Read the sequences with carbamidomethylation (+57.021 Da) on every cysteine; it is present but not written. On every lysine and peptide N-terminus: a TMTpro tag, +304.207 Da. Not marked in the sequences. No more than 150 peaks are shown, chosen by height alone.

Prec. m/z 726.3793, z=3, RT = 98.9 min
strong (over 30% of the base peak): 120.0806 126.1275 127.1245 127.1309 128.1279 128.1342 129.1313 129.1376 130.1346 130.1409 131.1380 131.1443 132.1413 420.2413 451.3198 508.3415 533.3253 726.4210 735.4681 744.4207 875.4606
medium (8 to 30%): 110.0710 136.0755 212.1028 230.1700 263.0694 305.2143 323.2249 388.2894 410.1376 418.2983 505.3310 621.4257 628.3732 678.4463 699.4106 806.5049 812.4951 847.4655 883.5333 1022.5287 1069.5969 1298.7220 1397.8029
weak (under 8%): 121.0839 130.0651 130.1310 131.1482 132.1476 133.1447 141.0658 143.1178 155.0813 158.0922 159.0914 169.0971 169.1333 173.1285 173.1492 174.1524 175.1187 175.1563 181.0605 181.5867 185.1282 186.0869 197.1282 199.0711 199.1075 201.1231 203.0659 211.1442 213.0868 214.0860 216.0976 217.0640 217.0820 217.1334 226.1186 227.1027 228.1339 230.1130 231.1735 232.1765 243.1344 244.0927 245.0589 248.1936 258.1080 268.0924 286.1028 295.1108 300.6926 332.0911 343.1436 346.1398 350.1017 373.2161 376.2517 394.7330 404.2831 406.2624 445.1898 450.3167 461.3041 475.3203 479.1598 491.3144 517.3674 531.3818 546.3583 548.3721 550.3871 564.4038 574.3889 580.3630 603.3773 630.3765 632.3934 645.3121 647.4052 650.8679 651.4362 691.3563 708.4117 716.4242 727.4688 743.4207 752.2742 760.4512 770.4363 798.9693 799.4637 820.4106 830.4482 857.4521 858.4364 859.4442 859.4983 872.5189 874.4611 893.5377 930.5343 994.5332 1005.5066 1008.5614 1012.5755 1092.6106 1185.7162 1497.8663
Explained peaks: 120.08 is F immonium | 121.08 is F immonium isotope | 126.13 is reporter ion | 127.12 is reporter ion | 127.13 is reporter ion | 128.13 is reporter ion | 128.13 is reporter ion | 129.13 is reporter ion | 129.14 is reporter ion | 130.13 is reporter ion | 130.13 is reporter ion | 130.14 is reporter ion | 131.14 is reporter ion | 131.14 is reporter ion | 131.15 is reporter ion | 132.14 is reporter ion | 132.15 is reporter ion | 133.14 is reporter ion | 186.09 is internal-AGG | 203.07 is internal-DS | 211.14 is internal-IP | 212.10 is internal-PN | 216.10 is internal-SAG | 228.13 is internal-GGL | 263.07 is internal-M(ox)D | 295.11 is internal-FM(ox) | 305.21 is whole tag | 332.09 is internal-M(ox)DS-H2O | 343.14 is internal-PNM | 350.10 is internal-M(ox)DS | 410.14 is internal-FM(ox)D | 420.24 is b1 | 451.32 is y1 | 491.31 is y2-NH3 | 505.33 is a2 | 508.34 is y2 | 533.33 is b2 | 621.43 is y3 | 630.38 is b3 | 678.45 is y4 | 716.42 is a4 | 735.47 is y5 | 744.42 is b4 | 752.27 is internal-PNMFM(ox)D | 806.50 is y6 | 847.47 is a5 | 857.45 is b5-H2O | 858.44 is b5-NH3 | 859.44 is b5-NH3 isotope | 875.46 is b5 | 893.54 is y7 | 994.53 is a6 | 1005.51 is b6-NH3 | 1008.56 is y8 | 1022.53 is b6
Rank 1: DIPNMFM(ox)DSAGGLGK
Match confidence: 99%
Mods: oxidation on M7; Molecular formula: C82[13C]14H155N19[15N]4O29S2; Share of listed intensity explained: 75%; Bonds covered: 14 of 14; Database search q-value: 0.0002; Neutral mass: 2176.116 Da; Residues the ladder does not order: none

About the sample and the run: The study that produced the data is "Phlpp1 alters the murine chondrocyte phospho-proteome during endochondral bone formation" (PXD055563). The origin of the sample is Mus musculus. Conditions of this sample: material: chondrocytes; extract: total protein (unenriched); fraction: 08. Proteolysis: trypsin. The mass spectrometer used for acquisition was Orbitrap Fusion Lumos.